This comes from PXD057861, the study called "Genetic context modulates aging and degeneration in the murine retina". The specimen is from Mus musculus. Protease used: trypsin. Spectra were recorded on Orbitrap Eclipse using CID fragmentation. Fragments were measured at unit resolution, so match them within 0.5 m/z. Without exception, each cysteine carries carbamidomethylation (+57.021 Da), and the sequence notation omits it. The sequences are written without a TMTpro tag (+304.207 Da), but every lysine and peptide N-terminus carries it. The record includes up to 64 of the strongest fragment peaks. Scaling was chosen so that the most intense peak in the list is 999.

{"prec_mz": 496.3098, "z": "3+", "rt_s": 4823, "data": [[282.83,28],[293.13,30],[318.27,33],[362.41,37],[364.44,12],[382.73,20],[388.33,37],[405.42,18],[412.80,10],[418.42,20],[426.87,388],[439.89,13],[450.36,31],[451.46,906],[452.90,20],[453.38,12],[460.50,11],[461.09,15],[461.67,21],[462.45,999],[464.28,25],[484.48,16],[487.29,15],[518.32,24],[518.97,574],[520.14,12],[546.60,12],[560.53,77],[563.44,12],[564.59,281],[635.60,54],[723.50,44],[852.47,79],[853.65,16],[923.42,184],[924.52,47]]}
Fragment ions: 282.83: y2²⁺, 318.27: y3²⁺, 362.41: b4²⁺, 426.87: b5²⁺, 451.46: y1, 462.45: b6²⁺, 464.28: y5²⁺, 518.97: b7²⁺, 560.53: b3, 564.59: y2, 635.60: y3, 723.50: b4, 852.47: b5, 853.65: b5+i, 923.42: b6, 924.52: b6+i
Putative peptide: VGVYEALK
Assignment confidence: high
PTMs: only the fixed ones; Chemical formula: C57[13C]14H117N11[15N]4O18; Calculated mass: 1485.9052 Da; Precursor mass error: +1.6 ppm; Intensity explained: 91%; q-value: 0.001; Protein's organism: Mus musculus; Neutral mass: 1485.908 Da; Specificity: one end was not made by the enzyme